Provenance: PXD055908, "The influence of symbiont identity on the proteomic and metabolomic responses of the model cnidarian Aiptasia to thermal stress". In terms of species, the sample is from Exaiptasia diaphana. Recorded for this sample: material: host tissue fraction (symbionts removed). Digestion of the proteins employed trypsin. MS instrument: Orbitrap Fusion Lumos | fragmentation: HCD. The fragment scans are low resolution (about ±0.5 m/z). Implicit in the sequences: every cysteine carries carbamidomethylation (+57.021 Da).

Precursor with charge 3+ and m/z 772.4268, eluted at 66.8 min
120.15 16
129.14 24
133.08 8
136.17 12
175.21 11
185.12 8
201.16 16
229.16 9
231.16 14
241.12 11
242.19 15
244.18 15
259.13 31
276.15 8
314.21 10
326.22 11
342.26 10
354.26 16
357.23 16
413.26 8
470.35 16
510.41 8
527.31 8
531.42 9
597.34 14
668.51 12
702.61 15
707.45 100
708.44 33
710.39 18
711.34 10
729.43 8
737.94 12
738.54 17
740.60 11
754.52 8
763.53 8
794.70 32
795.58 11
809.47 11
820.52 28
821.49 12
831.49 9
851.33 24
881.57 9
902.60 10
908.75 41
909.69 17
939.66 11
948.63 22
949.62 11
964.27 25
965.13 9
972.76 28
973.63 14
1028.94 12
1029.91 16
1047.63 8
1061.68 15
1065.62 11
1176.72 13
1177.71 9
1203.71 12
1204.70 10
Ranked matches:
  EEIQDLLANLDLKIPGHQLR	high
Mods: none
Elemental formula: C102H171N29O32
Error: -2.6 ppm
Share of listed intensity explained: 52%
Backbone bonds with an ion: 13 of 19
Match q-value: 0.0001
Protein match: EF-hand domain-containing protein (A0A913YRM7)
Organism: Exaiptasia diaphana
Observed mass: 2314.259 Da
Order not shown by the fragments: N9-L10, P15-L19
Ion assignments:
120.15 16 ?
129.14 24 ?
133.08 8 ?
136.17 12 ?
175.21 11 y1
185.12 8 ?
201.16 16 ?
229.16 9 ?
231.16 14 a2
241.12 11 b2-H2O
242.19 15 ?
244.18 15 ?
259.13 31 b2
276.15 8 ?
314.21 10 ?
326.22 11 ?
342.26 10 ?
354.26 16 y6++ or b3-H2O
357.23 16 ?
413.26 8 ?
470.35 16 ?
510.41 8 ?
527.31 8 ?
531.42 9 y9++
597.34 14 b5-H2O
668.51 12 ?
702.61 15 y12++
707.45 100 y6
708.44 33 y6 13C
710.39 18 b6-H2O
711.34 10 ?
729.43 8 ?
737.94 12 y13++
738.54 17 ?
740.60 11 ?
754.52 8 ?
763.53 8 ?
794.70 32 y14++
795.58 11 ?
809.47 11 ?
820.52 28 y7
821.49 12 y7 13C
831.49 9 ?
851.33 24 y15++
881.57 9 ?
902.60 10 ?
908.75 41 y16++
909.69 17 ?
939.66 11 ?
948.63 22 y8
949.62 11 y8 13C
964.27 25 ?
965.13 9 ?
972.76 28 y17++
973.63 14 ?
1028.94 12 ?
1029.91 16 ?
1047.63 8 ?
1061.68 15 y9
1065.62 11 ?
1176.72 13 y10
1177.71 9 y10 13C
1203.71 12 ?
1204.70 10 ?